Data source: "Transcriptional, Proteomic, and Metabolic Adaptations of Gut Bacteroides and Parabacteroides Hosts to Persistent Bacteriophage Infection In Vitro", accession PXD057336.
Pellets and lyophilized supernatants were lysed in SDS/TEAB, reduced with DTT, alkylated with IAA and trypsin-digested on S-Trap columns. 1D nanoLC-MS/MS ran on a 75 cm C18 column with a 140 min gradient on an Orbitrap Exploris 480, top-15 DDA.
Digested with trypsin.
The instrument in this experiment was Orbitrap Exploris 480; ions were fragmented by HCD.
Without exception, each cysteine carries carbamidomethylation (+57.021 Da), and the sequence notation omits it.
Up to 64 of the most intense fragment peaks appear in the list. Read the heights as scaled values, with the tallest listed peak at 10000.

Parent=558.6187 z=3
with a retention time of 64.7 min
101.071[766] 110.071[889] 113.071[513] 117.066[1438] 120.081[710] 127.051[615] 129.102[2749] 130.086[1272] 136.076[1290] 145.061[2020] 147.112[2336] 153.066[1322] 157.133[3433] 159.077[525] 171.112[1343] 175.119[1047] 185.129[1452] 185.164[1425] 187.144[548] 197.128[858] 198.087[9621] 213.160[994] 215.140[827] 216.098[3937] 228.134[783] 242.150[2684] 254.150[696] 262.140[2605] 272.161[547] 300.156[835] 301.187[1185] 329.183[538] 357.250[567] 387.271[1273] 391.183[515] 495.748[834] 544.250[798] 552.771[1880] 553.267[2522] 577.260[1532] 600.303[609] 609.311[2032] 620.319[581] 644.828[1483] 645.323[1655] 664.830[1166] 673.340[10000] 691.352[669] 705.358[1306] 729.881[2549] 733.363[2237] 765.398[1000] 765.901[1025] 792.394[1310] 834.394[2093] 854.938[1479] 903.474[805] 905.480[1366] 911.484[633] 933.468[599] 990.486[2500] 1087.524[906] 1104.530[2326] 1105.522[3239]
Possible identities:
1. GSALGALNGVEKWEDK [confident, 99%]
Modified residues: none
Formula: C73H116N20O25
Theoretical neutral mass: 1672.8420 Da
Share of listed intensity explained: 71%
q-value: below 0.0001
Fragment ions: 117.066 is a2 | 127.051 is b2-H2O | 129.102 is y1-H2O | 130.086 is y1-NH3 | 145.061 is b2 | 147.112 is y1 | 157.133 is int(AL-CO) | 159.077 is int(SA) | 171.112 is int(LG) | 185.129 is int(AL) | 198.087 is b3-H2O | 216.098 is b3 | 228.134 is int(LN) | 242.150 is int(ALG) | 254.150 is int(SAL-H2O) | 262.140 is y2 | 272.161 is int(SAL) | 301.187 is a4 | 329.183 is b4 | 391.183 is y3 | 495.748 is y8²⁺ | 552.771 is y9²⁺ | 577.260 is y4 | 600.303 is y10-H2O²⁺ | 609.311 is y10²⁺ | 644.828 is y11²⁺ | 645.323 is y11²⁺ isotope | 664.830 is y12-NH3²⁺ | 673.340 is y12²⁺ | 705.358 is y5 | 729.881 is y13²⁺ | 765.398 is y14²⁺ | 765.901 is y14²⁺ isotope | 834.394 is y6 | 933.468 is y7 | 990.486 is y8 | 1104.530 is y9